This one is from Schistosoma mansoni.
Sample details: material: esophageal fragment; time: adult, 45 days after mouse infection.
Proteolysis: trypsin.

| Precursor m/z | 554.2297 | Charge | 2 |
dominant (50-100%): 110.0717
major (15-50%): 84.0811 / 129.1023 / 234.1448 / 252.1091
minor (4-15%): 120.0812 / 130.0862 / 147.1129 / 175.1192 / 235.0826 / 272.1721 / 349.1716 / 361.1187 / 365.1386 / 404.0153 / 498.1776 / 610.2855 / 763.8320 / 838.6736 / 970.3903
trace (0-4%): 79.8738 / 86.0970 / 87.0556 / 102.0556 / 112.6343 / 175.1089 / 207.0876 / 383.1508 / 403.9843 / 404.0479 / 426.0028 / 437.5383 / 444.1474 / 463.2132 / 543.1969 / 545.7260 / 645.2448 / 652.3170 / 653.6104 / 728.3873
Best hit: HNMDFNDSK
Probability: 99%
Elemental formula: C45H66N14O17S; Calculated monoisotopic mass: 1106.4451 Da; Mass error: -0.2 ppm; Bonds covered: 8 of 8; Protein: Neuroblast differentiation-associated protein AHNAK (A0A913KUR9); Location: 166-174; Species: Schistosoma mansoni; Neutral mass: 1106.445 Da; Residues the ladder does not order: none
Assigned peaks: y1 at 147.1129, y2 at 234.1448, y3 at 349.1716, y4 at 463.2132, y5 at 610.2855, y8 at 970.3903, b2 at 252.1091, b3 at 383.1508, b4 at 498.1776, b5 at 645.2448, y1-H2O at 129.1023, y1-NH3 at 130.0862, b2-NH3 at 235.0826, b3-H2O at 365.1386, internal NMD at 361.1187, immonium K-NH3 at 84.0811, immonium N at 87.0556, immonium H at 110.0717, immonium F at 120.0812